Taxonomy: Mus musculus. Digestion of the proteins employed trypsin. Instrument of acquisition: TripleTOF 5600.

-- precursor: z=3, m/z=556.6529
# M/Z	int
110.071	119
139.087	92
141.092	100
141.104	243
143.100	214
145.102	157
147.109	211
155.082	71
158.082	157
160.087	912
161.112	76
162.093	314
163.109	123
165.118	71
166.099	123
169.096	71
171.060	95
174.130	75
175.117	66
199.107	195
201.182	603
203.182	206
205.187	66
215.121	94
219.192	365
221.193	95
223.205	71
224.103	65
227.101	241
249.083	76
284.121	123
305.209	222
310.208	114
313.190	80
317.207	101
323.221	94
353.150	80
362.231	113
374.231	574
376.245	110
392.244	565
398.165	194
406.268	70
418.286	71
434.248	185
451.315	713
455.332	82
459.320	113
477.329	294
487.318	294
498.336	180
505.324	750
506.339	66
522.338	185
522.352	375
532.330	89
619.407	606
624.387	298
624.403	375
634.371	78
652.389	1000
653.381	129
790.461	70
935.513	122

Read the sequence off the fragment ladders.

Precursor: m/z 556.6529; charge: 3+; neutral mass: 1666.937 Da.

Beginning at water plus a proton (19.018), read the y ions from the C-terminus:
y1 451.315: +432.297 = K(+304.21)
y2 522.352: +71.037 = A
y3 619.407: +97.055 = P
y5 790.461: +171.054 = a mass that would fit G + N
Gap from the last y ion to MH+: 877.48 = an unassigned stretch

In the b series, reading runs from the N-terminus and begins at a proton (1.007):
b1 392.244: +391.237 = S with the terminal +304.21
b2 505.324: +113.080 = L/I
b3 652.389: +147.065 = F
b 935.513: +283.124 = a mass that would fit P + W

The complement of y 790.461 lies 226.10 from b 652.389: a mass that would fit E + P
The complement of y 790.461 lies 57.02 from b 935.513: G
The complement of y 619.407 lies 114.03 from b 935.513: N

Reading, N- to C-terminus: [+304.2054]-SLF(226.10 Da)GNPAK[+304.2054] (unresolved stretches are given as masses). Mass does not tell L from I, so L stands for either.

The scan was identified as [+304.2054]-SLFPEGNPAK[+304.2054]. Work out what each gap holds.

- PE: calculated 226.095, observed 226.10
Whole peptide: calculated 1666.950 Da, measured 1666.937.

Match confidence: confident
Peak annotations:
* 652.389 = b3
* 505.324 = b2
* 451.315 = y1
* 619.407 = y3
* 392.244 = b1
* 522.352 = y2
* 624.403 = a3
* 487.318 = b2-H2O
* 477.329 = a2
* 305.209 = cleaved tag
* 398.165 = int PEGN
* 284.121 = int PEG
* 935.513 = b6
* 310.208 = y3++
* 634.371 = b3-H2O
* 790.461 = y5